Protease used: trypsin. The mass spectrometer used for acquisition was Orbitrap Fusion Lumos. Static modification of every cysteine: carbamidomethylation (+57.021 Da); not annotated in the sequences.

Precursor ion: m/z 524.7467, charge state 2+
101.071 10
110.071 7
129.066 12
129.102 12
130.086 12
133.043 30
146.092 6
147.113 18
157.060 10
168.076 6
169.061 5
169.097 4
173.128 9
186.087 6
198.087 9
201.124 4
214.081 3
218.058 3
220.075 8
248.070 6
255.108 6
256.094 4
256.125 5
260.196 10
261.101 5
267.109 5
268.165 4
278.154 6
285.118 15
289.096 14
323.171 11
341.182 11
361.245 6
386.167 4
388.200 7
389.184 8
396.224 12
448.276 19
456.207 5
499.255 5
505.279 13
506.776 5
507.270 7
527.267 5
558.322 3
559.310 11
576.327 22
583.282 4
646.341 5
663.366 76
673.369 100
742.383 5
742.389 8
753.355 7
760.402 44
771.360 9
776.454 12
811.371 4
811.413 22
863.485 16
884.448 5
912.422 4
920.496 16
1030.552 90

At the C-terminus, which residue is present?
Lysine, K.

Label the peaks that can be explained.
- 147.113: y1
- 278.154: y2
- 505.279: y4
- 673.369: y6
- 760.402: y7
- 129.066: b2
- 289.096: b3
- 129.102: y1-H2O
- 130.086: y1-NH3
- 388.200: y3-H2O
- 389.184: y3-NH3
- 742.389: y7-H2O
- 101.071: a2
- 261.101: a3
- 268.165: int(PAV)
- 396.224: int(PAVQ)
- 527.267: int(PAVQM)
- 133.043: imm C(cam)

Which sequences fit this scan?
AGCSPAVQMK
Estimated probability: 90%

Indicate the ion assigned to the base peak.
The ion at m/z 673.369 is y6, corresponding to the last 6 residues (PAVQMK), charge 1+.